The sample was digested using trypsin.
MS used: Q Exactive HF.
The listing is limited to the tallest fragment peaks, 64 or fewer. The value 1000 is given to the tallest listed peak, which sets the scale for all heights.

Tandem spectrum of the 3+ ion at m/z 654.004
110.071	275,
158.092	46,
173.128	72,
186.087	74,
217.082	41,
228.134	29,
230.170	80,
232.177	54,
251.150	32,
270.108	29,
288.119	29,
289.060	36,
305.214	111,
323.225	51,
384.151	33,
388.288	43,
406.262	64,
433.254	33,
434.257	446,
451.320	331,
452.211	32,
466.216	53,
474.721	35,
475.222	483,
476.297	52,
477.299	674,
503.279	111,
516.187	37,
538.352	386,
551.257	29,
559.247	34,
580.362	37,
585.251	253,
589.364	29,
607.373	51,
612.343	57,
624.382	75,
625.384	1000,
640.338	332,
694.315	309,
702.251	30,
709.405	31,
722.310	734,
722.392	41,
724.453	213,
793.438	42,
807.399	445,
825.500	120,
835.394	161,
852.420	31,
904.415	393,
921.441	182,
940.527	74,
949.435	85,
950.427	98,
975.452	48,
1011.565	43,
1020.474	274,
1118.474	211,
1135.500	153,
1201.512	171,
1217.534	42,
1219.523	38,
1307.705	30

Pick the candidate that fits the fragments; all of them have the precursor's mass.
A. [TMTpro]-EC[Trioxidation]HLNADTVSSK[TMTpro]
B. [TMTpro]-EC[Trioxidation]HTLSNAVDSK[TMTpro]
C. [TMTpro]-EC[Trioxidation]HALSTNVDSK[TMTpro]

[TMTpro]-EC[Trioxidation]HLNADTVSSK[TMTpro] (A). The b and y ion matches total 15 for A, 5 for B and 5 for C.

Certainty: 90%
Peak labels:
625.384 → y(3)
722.310 → b(3)
475.222 → b(5)(2+)
434.257 → b(1)
807.399 → a(4)
538.352 → y(2)
451.320 → y(1)
694.315 → a(3)
110.071 → imm. H
1020.474 → b(6)
585.251 → b(2)
724.453 → y(4)
1118.474 → b(7)-NH3
921.441 → a(5)
835.394 → b(4)
1135.500 → b(7)
825.500 → y(5)
305.214 → whole tag
949.435 → b(5)
186.087 → internal-NA
940.527 → y(6)
406.262 → a(1)
466.216 → b(5)-H2O(2+)
607.373 → y(3)-H2O
158.092 → internal-NA-CO
1011.565 → y(7)
217.082 → internal-DT
1219.523 → b(8)-NH3
516.187 → internal-C[Trioxidation]HLN
289.060 → internal-C[Trioxidation]H
559.247 → b(7)-H2O(2+)
251.150 → internal-HL
228.134 → internal-LN
270.108 → internal-ADT-H2O
288.119 → internal-ADT